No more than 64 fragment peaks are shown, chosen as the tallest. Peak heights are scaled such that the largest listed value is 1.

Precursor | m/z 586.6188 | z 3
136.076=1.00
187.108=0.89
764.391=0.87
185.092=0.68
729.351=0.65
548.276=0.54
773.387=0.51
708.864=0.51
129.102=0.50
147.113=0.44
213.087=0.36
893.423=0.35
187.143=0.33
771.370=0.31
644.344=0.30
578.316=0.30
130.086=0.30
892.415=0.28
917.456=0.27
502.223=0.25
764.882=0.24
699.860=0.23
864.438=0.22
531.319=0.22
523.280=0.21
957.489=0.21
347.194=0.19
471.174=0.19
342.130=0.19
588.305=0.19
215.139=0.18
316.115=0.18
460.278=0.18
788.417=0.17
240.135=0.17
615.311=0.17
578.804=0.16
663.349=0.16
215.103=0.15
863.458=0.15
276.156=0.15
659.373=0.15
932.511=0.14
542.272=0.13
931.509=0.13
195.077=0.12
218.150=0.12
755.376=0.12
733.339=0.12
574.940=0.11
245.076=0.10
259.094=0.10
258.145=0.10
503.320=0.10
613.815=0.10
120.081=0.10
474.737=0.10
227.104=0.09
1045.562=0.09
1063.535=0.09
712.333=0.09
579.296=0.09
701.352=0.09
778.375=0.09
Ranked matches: {"DPEEIEKEEQALAEK": "99%"}
Chemical formula: C74H120N18O31 | Precursor mass error: -1.2 ppm | Explained intensity: 43% | Backbone bonds with an ion: 13 of 14 | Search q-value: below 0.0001 | Measured neutral mass: 1756.835 Da | Order not shown by the fragments: I5-E6
Peaks accounted for:
136.076=1.00 unknown
187.108=0.89 unknown
764.391=0.87 unknown
185.092=0.68 a2
729.351=0.65 unknown
548.276=0.54 y14^3
773.387=0.51 y13^2
708.864=0.51 y12^2
129.102=0.50 y1-H2O
147.113=0.44 y1
213.087=0.36 b2
893.423=0.35 unknown
187.143=0.33 unknown
771.370=0.31 unknown
644.344=0.30 y11^2
578.316=0.30 unknown
130.086=0.30 y1-NH3
892.415=0.28 unknown
917.456=0.27 y8
502.223=0.25 unknown
764.882=0.24 unknown
699.860=0.23 y12-H2O^2
864.438=0.22 unknown
531.319=0.22 y5
523.280=0.21 y9^2
957.489=0.21 unknown
347.194=0.19 y3
471.174=0.19 b4
342.130=0.19 b3
588.305=0.19 unknown
215.139=0.18 unknown
316.115=0.18 unknown
460.278=0.18 y4
788.417=0.17 y7
240.135=0.17 unknown
615.311=0.17 unknown
578.804=0.16 unknown
663.349=0.16 unknown
215.103=0.15 unknown
863.458=0.15 unknown
276.156=0.15 y2
659.373=0.15 y6
932.511=0.14 unknown
542.272=0.13 unknown
931.509=0.13 unknown
195.077=0.12 b2-H2O
218.150=0.12 unknown
755.376=0.12 unknown
733.339=0.12 b13-NH3^2
574.940=0.11 unknown
245.076=0.10 unknown
259.094=0.10 EE internal
258.145=0.10 y2-H2O
503.320=0.10 unknown
613.815=0.10 unknown
120.081=0.10 unknown
474.737=0.10 unknown
227.104=0.09 PE internal
1045.562=0.09 y9
1063.535=0.09 unknown
712.333=0.09 unknown
579.296=0.09 unknown
701.352=0.09 unknown
778.375=0.09 unknown

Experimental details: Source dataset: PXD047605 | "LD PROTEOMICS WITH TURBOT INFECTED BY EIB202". The sample was obtained from Scophthalmus maximus. Experimental condition: material: liver lipid droplets; time: 48 hours post-injection; treatment: PBS injection (control). The enzyme used for digestion was trypsin. The spectra come from Q Exactive HF, and fragmentation was by HCD.